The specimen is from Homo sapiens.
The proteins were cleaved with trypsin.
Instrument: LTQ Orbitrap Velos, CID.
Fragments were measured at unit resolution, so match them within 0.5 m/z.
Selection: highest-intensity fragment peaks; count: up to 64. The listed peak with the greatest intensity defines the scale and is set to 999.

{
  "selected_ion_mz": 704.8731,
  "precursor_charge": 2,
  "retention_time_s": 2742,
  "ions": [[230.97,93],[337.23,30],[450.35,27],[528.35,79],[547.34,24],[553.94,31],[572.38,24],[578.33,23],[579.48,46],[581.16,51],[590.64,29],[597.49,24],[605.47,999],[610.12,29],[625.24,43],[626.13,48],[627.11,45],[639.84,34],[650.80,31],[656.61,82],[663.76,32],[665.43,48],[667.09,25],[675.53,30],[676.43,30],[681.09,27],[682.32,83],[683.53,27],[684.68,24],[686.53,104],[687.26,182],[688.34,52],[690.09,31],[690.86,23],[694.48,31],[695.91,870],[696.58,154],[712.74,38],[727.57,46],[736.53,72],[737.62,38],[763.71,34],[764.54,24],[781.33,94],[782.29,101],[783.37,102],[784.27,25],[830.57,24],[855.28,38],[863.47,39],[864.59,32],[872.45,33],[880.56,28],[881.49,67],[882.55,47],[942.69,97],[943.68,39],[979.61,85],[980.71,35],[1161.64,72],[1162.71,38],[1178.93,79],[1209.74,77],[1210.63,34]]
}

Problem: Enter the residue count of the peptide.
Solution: Residues: 14.

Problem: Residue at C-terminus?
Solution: Aspartate, i.e. D.

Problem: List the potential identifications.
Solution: QAPGLSQAKPSLPD
ID confidence: confident

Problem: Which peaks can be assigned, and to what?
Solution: y12++ (605.47) | parent-H2O++ (695.91) | y9+ (942.69) | y2+ (230.97) | b7+ (682.32) | y6+ (656.61) | y5+ (528.35) | b12+ (1178.93) | y12+ (1209.74) | b8-NH3+ (736.53) | b12-NH3+ (1161.64) | b9+ (881.49) | b7-NH3+ (665.43) | b9+ 13C (882.55) | y7+ (727.57) | y9+ 13C (943.68) | b9-H2O+ (863.47) | b12-NH3+ 13C (1162.71) | b8-NH3+ 13C (737.62) | y12+ 13C (1210.63) | b4-NH3+ (337.23) | b5-NH3+ (450.35)

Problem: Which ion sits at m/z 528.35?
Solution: m/z 528.35 corresponds to y5+, i.e. the last 5 residues (PSLPD), charge 1+.

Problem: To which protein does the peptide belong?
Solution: SURP and G-patch domain-containing protein 2 (SUGP2, Q8IX01), residues 716 to 729.